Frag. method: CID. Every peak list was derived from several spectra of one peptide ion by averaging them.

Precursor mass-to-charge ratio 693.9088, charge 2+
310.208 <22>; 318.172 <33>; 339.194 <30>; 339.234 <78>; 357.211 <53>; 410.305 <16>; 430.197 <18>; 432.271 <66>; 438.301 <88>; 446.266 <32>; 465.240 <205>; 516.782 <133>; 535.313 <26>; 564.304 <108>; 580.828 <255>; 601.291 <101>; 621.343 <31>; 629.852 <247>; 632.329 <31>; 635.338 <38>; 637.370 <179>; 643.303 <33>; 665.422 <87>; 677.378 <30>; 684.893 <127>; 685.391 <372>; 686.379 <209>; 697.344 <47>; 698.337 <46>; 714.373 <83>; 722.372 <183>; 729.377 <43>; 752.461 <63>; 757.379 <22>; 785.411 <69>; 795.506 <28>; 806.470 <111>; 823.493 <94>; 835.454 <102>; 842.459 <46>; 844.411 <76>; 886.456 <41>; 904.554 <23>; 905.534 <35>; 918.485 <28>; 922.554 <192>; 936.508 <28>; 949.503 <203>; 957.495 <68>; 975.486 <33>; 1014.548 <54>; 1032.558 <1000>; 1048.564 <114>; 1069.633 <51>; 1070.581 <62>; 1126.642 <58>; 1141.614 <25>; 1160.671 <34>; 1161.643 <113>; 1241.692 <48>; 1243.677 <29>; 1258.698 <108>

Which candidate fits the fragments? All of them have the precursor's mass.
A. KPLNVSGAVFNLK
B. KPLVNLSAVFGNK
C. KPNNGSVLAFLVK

Option B, KPLVNLSAVFGNK.

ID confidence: firm, 99%
Ion assignments: internal PLV (310.208), y3 (318.172), b3 (339.234), a4 (410.305), b4 (438.301), y4 (465.240), b10^2 (535.313), y5 (564.304), y12-17^2 (621.343), y12^2 (629.852), y6 (635.338), b6 (665.422), prec-18^2 (684.893), prec-17^2 (685.391), y7 (722.372), b7 (752.461), a8 (795.506), b8-17 (806.470), b8 (823.493), y8 (835.454), b9-18 (904.554), b9-17 (905.534), b9 (922.554), y9 (949.503), y10 (1048.564), b10 (1069.633), b11 (1126.642), y11 (1161.643), y12 (1258.698)